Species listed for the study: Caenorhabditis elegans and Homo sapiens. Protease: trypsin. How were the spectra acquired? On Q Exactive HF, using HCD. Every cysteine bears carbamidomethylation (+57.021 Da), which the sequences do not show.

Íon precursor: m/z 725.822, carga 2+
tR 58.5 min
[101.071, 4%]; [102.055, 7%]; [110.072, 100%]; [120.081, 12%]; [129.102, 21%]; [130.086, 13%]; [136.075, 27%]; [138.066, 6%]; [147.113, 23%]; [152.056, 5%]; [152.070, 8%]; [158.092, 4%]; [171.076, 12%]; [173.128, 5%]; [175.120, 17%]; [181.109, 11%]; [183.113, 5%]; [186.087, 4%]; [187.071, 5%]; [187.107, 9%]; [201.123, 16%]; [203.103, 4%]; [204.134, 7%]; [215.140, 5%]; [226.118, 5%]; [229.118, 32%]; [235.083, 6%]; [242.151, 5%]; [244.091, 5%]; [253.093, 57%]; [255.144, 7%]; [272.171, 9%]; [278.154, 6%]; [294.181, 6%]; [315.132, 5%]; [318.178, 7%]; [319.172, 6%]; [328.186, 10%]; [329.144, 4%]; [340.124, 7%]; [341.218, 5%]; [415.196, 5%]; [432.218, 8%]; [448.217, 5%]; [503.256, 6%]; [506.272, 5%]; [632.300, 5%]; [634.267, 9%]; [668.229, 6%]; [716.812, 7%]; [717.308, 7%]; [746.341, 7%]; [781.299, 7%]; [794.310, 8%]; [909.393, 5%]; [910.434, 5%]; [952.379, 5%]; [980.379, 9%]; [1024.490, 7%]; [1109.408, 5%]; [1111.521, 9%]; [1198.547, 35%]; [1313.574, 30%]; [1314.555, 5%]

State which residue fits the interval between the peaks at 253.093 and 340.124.
The gap amounts to 87.031; the matching residue is serine (S) at residue mass 87.032.

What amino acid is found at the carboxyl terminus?
Arginine (R).

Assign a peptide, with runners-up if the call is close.
1) HDSSNEFQSFPR | 0.99

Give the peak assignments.
110.072: imm. H, 253.093: b(2), 1198.547: y(10), 1313.574: y(11), 175.120: y(1), 120.081: imm. F, 272.171: y(2), 1111.521: y(9), 255.144: y(2)-NH3, 102.055: imm. E, 1024.490: y(8), 717.308: precursor-NH3^2+, 716.812: precursor-H2O^2+, 340.124: b(3), 235.083: b(2)-H2O, 506.272: y(4), 244.091: internal NE, 910.434: y(7), 158.092: y(1)-NH3, 101.071: imm. Q

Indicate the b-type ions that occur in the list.
b2 and b3.

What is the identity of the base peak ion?
m/z 110.072 represents imm. H, namely the immonium ion of histidine.

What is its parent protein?
Trans-Golgi network integral membrane protein 2 (tgn-38, G5EFW0, Caenorhabditis elegans), residues 244 to 255.